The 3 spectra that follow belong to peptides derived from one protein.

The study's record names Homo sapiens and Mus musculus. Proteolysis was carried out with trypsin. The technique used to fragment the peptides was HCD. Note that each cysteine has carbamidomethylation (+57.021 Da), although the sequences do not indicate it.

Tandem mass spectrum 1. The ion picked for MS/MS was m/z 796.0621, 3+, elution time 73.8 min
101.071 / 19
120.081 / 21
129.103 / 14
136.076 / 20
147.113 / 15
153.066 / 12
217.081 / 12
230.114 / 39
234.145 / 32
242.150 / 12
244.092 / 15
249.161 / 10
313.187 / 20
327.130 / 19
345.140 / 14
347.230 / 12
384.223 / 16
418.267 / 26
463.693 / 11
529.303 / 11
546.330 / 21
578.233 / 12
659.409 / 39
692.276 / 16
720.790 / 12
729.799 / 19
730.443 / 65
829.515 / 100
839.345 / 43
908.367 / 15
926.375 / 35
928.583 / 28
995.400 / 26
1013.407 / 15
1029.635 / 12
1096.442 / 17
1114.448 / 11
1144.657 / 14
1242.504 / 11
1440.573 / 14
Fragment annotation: [(147.113, "y1"), (234.145, "y2"), (347.230, "y3"), (418.267, "y4"), (546.330, "y5"), (659.409, "y6"), (730.443, "y7"), (829.515, "y8"), (928.583, "y9"), (1029.635, "y10"), (1144.657, "y11"), (578.233, "b5"), (692.276, "b7"), (839.345, "b8"), (926.375, "b9"), (463.693, "b9 2+"), (1013.407, "b10"), (1114.448, "b11"), (1242.504, "b12"), (729.799, "b14 2+"), (129.103, "y1-H2O"), (529.303, "y5-NH3"), (908.367, "b9-H2O"), (995.400, "b10-H2O"), (1096.442, "b11-H2O"), (1440.573, "b14-H2O"), (720.790, "b14-H2O 2+"), (217.081, "int(DT)"), (230.114, "int(TQ)"), (242.150, "int(LQ)"), (244.092, "int(QD)"), (313.187, "int(ALQ)"), (327.130, "int(TQD-H2O)"), (345.140, "int(TQD)"), (384.223, "int(ALQA)"), (101.071, "imm(Q)"), (120.081, "imm(F)")]
Suggested sequence: [Gln->pyro-Glu]-QQNSHGGFSSTQDTVVALQALSK
Confidence in the match: 99%

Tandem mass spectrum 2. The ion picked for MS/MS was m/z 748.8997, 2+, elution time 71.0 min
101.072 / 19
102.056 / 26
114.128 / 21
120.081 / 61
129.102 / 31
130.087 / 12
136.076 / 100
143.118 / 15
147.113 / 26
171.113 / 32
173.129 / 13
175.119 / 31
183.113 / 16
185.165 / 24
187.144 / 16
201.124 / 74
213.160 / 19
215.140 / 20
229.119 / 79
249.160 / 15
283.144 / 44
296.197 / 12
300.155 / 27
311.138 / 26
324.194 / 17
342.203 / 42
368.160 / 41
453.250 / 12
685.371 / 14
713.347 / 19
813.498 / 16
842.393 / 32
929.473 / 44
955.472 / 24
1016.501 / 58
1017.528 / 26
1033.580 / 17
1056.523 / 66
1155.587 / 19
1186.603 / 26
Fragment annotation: [(147.113, "y1"), (713.347, "y7"), (842.393, "y8"), (955.472, "y9"), (1056.523, "y10"), (1155.587, "y11"), (229.119, "b2"), (342.203, "b3"), (129.102, "y1-H2O"), (130.087, "y1-NH3"), (324.194, "b3-H2O"), (102.056, "a1"), (201.124, "a2"), (185.165, "int(VL-CO)"), (187.144, "int(TI-CO)"), (213.160, "int(VL)"), (215.140, "int(TI)"), (120.081, "imm(F)")]
Suggested sequence: EVLVTIESSGTFSK
Confidence in the match: 99%

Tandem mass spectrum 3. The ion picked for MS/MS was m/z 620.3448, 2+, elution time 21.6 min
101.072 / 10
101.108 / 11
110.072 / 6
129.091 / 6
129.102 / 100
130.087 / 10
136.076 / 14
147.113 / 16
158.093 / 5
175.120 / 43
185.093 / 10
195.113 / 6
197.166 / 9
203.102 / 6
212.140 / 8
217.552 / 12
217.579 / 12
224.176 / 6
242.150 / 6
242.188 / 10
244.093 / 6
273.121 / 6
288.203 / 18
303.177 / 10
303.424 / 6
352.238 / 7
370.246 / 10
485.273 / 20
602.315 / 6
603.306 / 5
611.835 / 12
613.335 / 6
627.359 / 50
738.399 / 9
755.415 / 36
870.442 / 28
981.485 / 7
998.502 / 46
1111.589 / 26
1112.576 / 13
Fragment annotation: [(175.120, "y1"), (303.177, "y2"), (627.359, "y5"), (755.415, "y6"), (870.442, "y7"), (998.502, "y8"), (1111.589, "y9"), (242.188, "b2"), (370.246, "b3"), (485.273, "b4"), (613.335, "b5"), (158.093, "y1-NH3"), (738.399, "y6-NH3"), (981.485, "y8-NH3"), (224.176, "b2-H2O"), (352.238, "b3-H2O"), (101.108, "a1"), (611.835, "precursor-NH3 2+"), (242.150, "int(LQ)"), (244.093, "int(QD)"), (101.072, "imm(Q)")]
Suggested sequence: KLQDQPNIQR
Confidence in the match: 99%

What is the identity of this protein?
Pregnancy zone protein (Pzp, Q61838, Mus musculus).

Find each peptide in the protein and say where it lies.
QQNSHGGFSSTQDTVVALQALSK (1259-1281), EVLVTIESSGTFSK (1293-1306), KLQDQPNIQR (1417-1426).

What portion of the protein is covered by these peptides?
They account for 47 of the protein's 1495 residues (3%).